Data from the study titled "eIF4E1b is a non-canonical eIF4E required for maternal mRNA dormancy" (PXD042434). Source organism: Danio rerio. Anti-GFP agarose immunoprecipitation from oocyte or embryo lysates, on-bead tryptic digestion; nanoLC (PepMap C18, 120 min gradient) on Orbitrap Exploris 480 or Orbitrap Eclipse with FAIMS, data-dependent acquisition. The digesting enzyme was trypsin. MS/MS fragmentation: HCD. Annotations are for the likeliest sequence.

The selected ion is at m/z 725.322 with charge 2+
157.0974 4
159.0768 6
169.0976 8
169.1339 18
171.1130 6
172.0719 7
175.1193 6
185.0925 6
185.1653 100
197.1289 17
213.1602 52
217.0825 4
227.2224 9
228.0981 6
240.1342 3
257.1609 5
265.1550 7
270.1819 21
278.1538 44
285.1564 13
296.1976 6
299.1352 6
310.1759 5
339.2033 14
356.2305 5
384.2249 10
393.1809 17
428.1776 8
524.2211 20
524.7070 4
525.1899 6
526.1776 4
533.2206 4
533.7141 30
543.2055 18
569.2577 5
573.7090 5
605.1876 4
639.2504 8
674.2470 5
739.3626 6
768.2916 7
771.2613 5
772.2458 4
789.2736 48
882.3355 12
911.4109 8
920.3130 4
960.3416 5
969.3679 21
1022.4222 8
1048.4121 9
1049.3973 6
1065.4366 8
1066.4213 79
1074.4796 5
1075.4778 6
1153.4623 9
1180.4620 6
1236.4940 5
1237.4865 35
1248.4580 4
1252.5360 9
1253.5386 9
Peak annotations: {"y2": 278.15, "y3": 393.18, "y4": 524.22, "y5": 639.25, "y6": 768.29, "y7": 882.34, "y8": 969.37, "y9": 1066.42, "y9^2": 533.71, "y10": 1180.46, "y11": 1237.49, "b2": 213.16, "b3": 270.18, "b4": 384.22, "y9-H2O": 1048.41, "y9-NH3": 1049.40, "y9-H2O^2": 524.71, "a2": 185.17, "a4": 356.23, "PS-CO internal": 157.10, "LG internal": 171.11, "GN internal": 172.07, "PS internal": 185.09, "LGN internal": 285.16, "NPS internal": 299.14, "PSNE internal": 428.18, "PSNED internal": 543.21, "PSNEDM internal": 674.25}
Candidates, best first: {"VLGNPSNEDMN(deam)MK": "firm, 99%"}
Mods: deamidation on N11; Chemical formula: C58H96N16O23S2; Theoretical neutral mass: 1448.6276 Da; Intensity explained: 66%; Source protein: Myosin light polypeptide 6 isoform X1 (myl6, F1QWU4); Measured neutral mass: 1448.629 Da; Residues the ladder does not order: V1-L2, M12-K13